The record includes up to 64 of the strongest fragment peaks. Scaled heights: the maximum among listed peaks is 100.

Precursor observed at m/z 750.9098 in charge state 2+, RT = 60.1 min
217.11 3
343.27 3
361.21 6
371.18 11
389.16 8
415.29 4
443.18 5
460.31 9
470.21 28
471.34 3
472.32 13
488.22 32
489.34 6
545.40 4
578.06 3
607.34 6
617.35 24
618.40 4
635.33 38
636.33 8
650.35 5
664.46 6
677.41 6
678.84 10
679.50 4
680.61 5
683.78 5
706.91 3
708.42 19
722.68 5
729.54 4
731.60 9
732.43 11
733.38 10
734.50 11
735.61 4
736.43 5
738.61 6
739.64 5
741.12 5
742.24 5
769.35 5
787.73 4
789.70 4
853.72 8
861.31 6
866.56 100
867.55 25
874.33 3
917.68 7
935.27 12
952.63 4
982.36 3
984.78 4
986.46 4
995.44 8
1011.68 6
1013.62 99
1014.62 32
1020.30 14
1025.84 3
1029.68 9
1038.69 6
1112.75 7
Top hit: SGPFVFPPSLPEVK
Est. probability: 99%
Matched intensity: 66% | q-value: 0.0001 | Protein match: Uncharacterized protein (Tb11.01.2620, Q383J4) | Taxon: Trypanosoma brucei | Order not shown by the fragments: S1-G2, P3-F4, P8-L10, P11-K14
Identified fragments: 361.21 is a4 | 371.18 is b4-H2O | 389.16 is b4 | 460.31 is a5 | 470.21 is b5-H2O | 471.34 is b5-H2O 13C | 472.32 is y4 | 488.22 is b5 | 489.34 is b5 13C | 607.34 is a6 | 617.35 is b6-H2O | 618.40 is b6-H2O 13C | 635.33 is b6 | 636.33 is b6 13C | 678.84 is y12^2 | 732.43 is b7 | 866.56 is y8 | 867.55 is y8 13C | 1013.62 is y9 | 1014.62 is y9 13C | 1029.68 is b10 | 1112.75 is y10

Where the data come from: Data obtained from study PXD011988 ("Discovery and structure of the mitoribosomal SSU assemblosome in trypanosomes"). organism=Trypanosoma brucei brucei TREU927. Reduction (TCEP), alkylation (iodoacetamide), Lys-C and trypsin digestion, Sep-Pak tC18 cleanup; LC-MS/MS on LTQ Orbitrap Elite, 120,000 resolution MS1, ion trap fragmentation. Conditions of this sample: strain: TREU927; material: affinity-purified mitoribosomal small subunit assembly intermediate. Peptides were generated by digestion with trypsin. Recorded on LTQ Orbitrap Elite. Fragments were measured at unit resolution, so match them within 0.5 m/z.